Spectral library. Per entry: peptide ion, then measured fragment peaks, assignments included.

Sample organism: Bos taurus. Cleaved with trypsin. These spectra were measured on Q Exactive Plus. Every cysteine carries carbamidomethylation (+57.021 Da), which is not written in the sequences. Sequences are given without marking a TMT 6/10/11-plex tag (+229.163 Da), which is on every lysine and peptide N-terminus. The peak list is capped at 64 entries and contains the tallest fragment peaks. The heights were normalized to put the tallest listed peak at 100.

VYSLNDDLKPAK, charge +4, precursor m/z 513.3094
102.055	7	?
110.071	36	?
120.081	7	?
136.076	8	Y immonium
141.102	4	?
159.091	4	?
167.081	8	?
171.076	8	?
173.149	8	?
185.092	17	?
186.153	8	?
195.076	10	?
213.086	33	?
226.082	4	?
229.166	6	?
230.170	100	tag ion
246.165	11	?
248.180	58	?
265.154	6	?
272.685	8	y3^2
287.190	5	?
301.243	12	a1
317.201	10	?
327.212	7	?
328.113	15	?
329.237	20	b1
360.244	10	?
372.754	8	?
376.275	33	y1
386.259	9	?
388.238	37	?
394.275	31	?
400.273	10	?
408.272	17	?
425.166	16	?
447.312	11	y2
450.816	23	?
464.318	6	?
464.815	20	?
473.329	14	?
491.347	38	?
492.300	12	b2
497.328	6	?
500.319	5	?
501.322	49	?
507.857	8	y5^2
523.343	7	?
540.370	5	?
544.365	31	y3
558.339	10	?
561.324	10	b3-H2O
562.384	6	?
570.342	14	?
574.376	9	?
579.332	25	b3
584.360	19	?
602.370	36	?
622.883	6	y7^2
632.695	7	?
655.433	6	?
683.429	6	?
692.418	7	b4
814.448	7	?
1019.486	5	b7-NH3
Assignment confidence: firm